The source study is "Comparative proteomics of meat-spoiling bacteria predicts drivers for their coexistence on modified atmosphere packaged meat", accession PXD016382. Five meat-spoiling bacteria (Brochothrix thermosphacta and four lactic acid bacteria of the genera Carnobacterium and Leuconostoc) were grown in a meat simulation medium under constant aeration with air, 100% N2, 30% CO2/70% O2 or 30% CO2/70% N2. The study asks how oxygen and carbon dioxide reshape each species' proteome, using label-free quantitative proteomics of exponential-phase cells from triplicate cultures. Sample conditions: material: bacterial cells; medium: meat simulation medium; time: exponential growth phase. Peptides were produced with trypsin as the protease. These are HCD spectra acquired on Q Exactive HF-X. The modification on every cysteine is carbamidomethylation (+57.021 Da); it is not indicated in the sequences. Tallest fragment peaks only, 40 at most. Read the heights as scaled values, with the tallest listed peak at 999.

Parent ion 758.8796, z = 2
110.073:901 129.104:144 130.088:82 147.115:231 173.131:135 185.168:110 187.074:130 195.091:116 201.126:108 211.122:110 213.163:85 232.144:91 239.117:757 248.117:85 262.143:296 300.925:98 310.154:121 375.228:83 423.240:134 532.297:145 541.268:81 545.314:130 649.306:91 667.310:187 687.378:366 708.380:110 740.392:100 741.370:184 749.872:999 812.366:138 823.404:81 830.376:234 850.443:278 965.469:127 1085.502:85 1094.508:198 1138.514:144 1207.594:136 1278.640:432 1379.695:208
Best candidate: HTAIEDYPTNIDK (secure)
Modified residues: none
Elemental formula: C66H101N17O24
Error: +15.9 ppm
Bond coverage: 10 of 12
Protein: DUF1846 domain-containing protein (RAK27_14905, A0AAW9JT05)
Protein positions: 139-151
Protein's organism: Carnobacterium maltaromaticum
Measured neutral mass: 1515.745 Da
Residues the ladder does not order: P8-N10
Peak labels: 749.872 -> parent-H2O^2; 110.073 -> immonium H; 239.117 -> b2; 1278.640 -> y11; 687.378 -> y6; 262.143 -> y2; 850.443 -> y7; 830.376 -> b7; 147.115 -> y1; 1379.695 -> y12; 1094.508 -> y9; 667.310 -> b6; 129.104 -> y1-H2O; 812.366 -> b7-H2O; 1207.594 -> y10; 423.240 -> b4; 965.469 -> y8; 310.154 -> b3; 211.122 -> a2; 649.306 -> b6-H2O; 375.228 -> y3; 130.088 -> y1-NH3; 541.268 -> int(PTNID)